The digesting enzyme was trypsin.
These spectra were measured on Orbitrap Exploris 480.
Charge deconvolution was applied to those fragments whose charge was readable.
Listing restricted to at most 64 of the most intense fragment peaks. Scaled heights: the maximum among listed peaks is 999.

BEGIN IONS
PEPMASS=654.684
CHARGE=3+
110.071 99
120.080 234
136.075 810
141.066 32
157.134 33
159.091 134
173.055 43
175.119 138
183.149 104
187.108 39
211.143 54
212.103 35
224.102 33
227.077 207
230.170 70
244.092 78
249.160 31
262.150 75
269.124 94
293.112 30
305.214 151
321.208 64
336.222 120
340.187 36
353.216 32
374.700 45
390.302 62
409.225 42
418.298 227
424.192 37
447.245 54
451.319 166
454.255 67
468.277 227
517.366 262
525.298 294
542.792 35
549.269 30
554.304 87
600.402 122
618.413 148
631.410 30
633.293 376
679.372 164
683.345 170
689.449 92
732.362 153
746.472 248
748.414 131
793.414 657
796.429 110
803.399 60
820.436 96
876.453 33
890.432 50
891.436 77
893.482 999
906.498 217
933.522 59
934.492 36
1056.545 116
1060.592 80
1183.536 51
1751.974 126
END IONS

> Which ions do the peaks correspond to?
- y1 +R, 175.119
- y4 +LHE, 554.304
- y5 +E, 683.345
- y6 +L, 796.429
- y7 +P, 893.482
- y7^2, 447.245
- y8 +Y, 1056.545
- b1 +(+304.21)-Y, 468.277
- b2 +G, 525.298
- b4 +PG, 679.372
- b5 +N, 793.414
- b6 +L, 906.498
- y3-17, 424.192
- y7-17, 876.453
- internal PL-28, 183.149
- internal PL, 211.143
- internal GPG, 212.103
- internal PGN, 269.124
- internal PLE, 340.187
- Imm-H, 110.071
- Imm-Y, 136.075
- tag ion, 305.214

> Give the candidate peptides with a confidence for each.
(+304.21)-YGPGNLYPLELHER - very strong, 99%

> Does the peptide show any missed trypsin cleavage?
None were missed.